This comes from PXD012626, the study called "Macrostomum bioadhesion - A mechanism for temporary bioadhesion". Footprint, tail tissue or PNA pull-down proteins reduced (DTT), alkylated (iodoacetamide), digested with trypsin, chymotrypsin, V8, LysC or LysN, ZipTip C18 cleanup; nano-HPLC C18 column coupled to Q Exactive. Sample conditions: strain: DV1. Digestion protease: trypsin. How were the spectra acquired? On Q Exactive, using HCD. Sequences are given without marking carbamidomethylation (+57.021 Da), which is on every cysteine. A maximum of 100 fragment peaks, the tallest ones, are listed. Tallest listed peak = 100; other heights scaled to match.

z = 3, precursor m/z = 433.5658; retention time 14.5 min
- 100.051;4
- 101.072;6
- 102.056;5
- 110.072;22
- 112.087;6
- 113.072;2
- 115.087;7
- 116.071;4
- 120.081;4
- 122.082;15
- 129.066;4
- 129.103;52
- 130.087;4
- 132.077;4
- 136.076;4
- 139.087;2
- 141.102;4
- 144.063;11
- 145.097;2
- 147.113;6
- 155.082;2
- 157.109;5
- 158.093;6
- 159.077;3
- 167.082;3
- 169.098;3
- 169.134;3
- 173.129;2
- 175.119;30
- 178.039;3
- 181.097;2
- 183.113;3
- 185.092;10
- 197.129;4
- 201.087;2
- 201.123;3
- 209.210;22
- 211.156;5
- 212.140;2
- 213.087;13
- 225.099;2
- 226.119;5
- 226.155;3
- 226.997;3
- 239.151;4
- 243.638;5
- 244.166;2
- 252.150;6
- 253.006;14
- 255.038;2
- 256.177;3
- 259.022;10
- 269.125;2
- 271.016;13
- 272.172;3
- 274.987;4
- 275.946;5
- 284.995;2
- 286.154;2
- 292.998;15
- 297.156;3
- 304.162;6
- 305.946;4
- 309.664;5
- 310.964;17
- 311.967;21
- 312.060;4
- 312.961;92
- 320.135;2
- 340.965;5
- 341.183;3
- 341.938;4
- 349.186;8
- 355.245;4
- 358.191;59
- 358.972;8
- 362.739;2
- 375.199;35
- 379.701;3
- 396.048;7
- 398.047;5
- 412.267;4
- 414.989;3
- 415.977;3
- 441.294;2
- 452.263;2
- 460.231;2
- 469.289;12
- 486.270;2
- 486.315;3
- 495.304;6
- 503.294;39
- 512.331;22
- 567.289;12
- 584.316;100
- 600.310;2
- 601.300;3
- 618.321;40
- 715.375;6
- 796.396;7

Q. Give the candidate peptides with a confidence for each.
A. RVVGGDPDKAER
Estimated confidence: secure
Other contenders: none

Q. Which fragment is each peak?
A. 102.056 (imm. E), 112.087 (imm. R-NH3), 157.109 (y1-H2O+), 158.093 (y1-NH3+), 175.119 (y1+), 185.092 (int. DP-CO), 201.087 (int. AE), 213.087 (int. DP), 239.151 (b2-NH3+), 243.638 (y4-NH3++), 252.150 (y4++), 256.177 (b2+), 286.154 (y2-H2O+), 304.162 (y2+), 309.664 (y5++), 341.183 (int. PDK), 349.186 (y6-H2O++), 355.245 (b3+), 358.191 (y6++), 375.199 (y3+), 412.267 (b4+), 441.294 (a5+), 452.263 (b5-NH3+), 469.289 (b5+), 486.270 (y4-NH3+), 503.294 (y4+), 567.289 (b6-NH3+), 584.316 (b6+), 600.310 (y5-H2O+), 601.300 (y5-NH3+), 618.321 (y5+), 715.375 (y6+), 796.396 (b8+)

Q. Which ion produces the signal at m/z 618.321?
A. The ion observed at m/z 618.321 is y5+. It represents the last 5 residues (DKAER), charge 1+.

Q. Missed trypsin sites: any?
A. Total missed: 2 (after R1 and K9).

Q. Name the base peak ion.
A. At m/z 584.316: b6+, corresponding to the first 6 residues (RVVGGD), charge 1+.

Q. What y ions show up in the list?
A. y1, y2, y3, y4, y5 and y6.